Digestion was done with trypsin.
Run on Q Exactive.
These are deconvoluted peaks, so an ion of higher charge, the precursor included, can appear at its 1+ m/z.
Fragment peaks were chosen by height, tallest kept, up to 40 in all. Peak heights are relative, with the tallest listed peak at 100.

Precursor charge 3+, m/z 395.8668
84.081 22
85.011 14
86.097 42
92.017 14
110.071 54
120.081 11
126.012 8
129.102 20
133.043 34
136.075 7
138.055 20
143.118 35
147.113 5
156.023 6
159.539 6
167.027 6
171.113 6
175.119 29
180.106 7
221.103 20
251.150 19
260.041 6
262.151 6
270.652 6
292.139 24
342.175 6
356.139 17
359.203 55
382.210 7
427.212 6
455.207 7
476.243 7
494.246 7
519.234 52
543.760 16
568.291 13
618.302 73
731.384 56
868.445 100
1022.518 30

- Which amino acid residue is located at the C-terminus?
  R, arginine.

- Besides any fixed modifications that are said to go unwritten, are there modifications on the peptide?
  Yes: oxidation on M3 and carbamidomethylation on C7.

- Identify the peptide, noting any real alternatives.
  - VAM(+15.99)HLVC(+57.02)PSR, 99%

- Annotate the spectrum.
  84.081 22 unknown
85.011 14 unknown
86.097 42 immonium L/I
92.017 14 unknown
110.071 54 immonium H
120.081 11 unknown
126.012 8 unknown
129.102 20 unknown
133.043 34 immonium C(cam)
136.075 7 unknown
138.055 20 unknown
143.118 35 a(2)
147.113 5 unknown
156.023 6 unknown
159.539 6 unknown
167.027 6 unknown
171.113 6 b(2)
175.119 29 y(1)
180.106 7 y(3) 2+
221.103 20 unknown
251.150 19 int HL
260.041 6 unknown
262.151 6 y(2)
270.652 6 unknown
292.139 24 unknown
342.175 6 y(3)-NH3
356.139 17 int AM(+15.99)H
359.203 55 y(3)
382.210 7 unknown
427.212 6 a(4)
455.207 7 b(4)
476.243 7 unknown
494.246 7 unknown
519.234 52 y(4)
543.760 16 y(9) 2+
568.291 13 b(5)
618.302 73 y(5)
731.384 56 y(6)
868.445 100 y(7)
1022.518 30 y(9)-CH4SO

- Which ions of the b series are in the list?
  b2, b4 and b5.

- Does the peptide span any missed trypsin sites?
  No.